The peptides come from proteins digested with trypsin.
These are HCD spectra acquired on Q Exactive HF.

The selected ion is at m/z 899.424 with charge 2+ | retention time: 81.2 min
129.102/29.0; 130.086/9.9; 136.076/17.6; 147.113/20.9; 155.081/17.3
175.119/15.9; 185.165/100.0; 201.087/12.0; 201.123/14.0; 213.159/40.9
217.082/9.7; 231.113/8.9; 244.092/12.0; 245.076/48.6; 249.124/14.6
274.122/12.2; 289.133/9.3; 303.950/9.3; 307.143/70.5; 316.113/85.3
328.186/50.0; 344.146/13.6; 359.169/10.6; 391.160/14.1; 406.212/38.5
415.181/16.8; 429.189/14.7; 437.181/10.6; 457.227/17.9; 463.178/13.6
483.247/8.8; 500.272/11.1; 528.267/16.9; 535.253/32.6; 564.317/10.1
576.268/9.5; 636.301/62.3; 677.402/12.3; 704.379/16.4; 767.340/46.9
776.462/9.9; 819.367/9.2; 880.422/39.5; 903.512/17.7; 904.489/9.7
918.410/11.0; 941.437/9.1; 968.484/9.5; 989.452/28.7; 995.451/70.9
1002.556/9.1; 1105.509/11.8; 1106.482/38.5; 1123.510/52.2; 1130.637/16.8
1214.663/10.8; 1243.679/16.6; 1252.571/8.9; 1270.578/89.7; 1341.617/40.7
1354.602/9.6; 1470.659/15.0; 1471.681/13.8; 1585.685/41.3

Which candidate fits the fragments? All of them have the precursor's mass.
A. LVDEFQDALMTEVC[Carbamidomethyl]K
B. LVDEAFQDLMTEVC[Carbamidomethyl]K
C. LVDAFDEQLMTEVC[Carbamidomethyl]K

Candidate B. Matched b and y ions stand at 14 for A, 18 for B and 13 for C.

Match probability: 99%
Ion assignments:
129.10	y1-H2O
130.09	y1-NH3
147.11	y1
185.17	a2
201.09	internal-EA
213.16	b2
217.08	internal-DE-CO
244.09	internal-QD
245.08	internal-DE
289.13	y2-H2O
307.14	y2
316.11	internal-DEA
328.19	b3
344.15	internal-VDE
391.16	internal-FQD
406.21	y3
415.18	internal-VDEA
457.23	b4
463.18	internal-DEAF
500.27	a5
528.27	b5
535.25	y4
636.30	y5
767.34	y6
880.42	y7
918.41	b8
995.45	y8
1105.51	y9-H2O
1106.48	y9-NH3
1123.51	y9
1252.57	y10-H2O
1270.58	y10
1341.62	y11
1470.66	y12
1585.69	y13